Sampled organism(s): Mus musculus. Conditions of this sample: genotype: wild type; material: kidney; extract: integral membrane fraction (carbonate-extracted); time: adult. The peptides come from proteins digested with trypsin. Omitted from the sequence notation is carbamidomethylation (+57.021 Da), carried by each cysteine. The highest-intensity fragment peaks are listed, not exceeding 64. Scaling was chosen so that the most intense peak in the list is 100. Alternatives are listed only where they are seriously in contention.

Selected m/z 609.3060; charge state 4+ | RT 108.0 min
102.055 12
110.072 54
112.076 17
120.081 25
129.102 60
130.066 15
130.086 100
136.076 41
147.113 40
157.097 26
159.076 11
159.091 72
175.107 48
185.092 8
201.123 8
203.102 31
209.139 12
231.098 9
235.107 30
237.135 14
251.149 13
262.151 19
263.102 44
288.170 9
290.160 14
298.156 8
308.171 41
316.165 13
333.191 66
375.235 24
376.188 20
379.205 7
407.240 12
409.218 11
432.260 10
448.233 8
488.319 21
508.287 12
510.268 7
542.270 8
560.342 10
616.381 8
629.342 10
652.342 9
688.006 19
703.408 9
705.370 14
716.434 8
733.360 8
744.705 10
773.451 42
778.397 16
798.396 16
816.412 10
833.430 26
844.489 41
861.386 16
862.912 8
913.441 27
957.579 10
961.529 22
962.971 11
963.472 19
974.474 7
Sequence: TTGLHVTEYEDNLKQSWVWK 0.99
Precursor error: -0.6 ppm | Matched intensity: 65% | Precursor neutral mass: 2433.195 Da
Labelled peaks: 147.113 [y1+], 333.191 [y2+], 432.260 [y3+], 705.370 [y5+], 833.430 [y6+], 961.529 [y7+], 652.342 [y10++], 798.396 [y12++], 862.912 [y13++], 913.441 [y14++], 962.971 [y15++], 688.006 [y16+++], 744.705 [y18+++], 778.397 [y19+++], 203.102 [b2+], 510.268 [b5+], 129.102 [y1-H2O+], 130.086 [y1-NH3+], 316.165 [y2-NH3+], 185.092 [b2-H2O+], 175.107 [a2+], 159.076 [int(TG)], 201.123 [int(VT)], 209.139 [int(HV-CO)], 231.098 [int(TE)], 237.135 [int(HV)], 251.149 [int(LH)], 308.171 [int(GLH)], 407.240 [int(GLHV)], 409.218 [int(TGLH)], 102.055 [immonium E], 110.072 [immonium H], 136.076 [immonium Y], 159.091 [immonium W], 963.472 [y15++ isotope]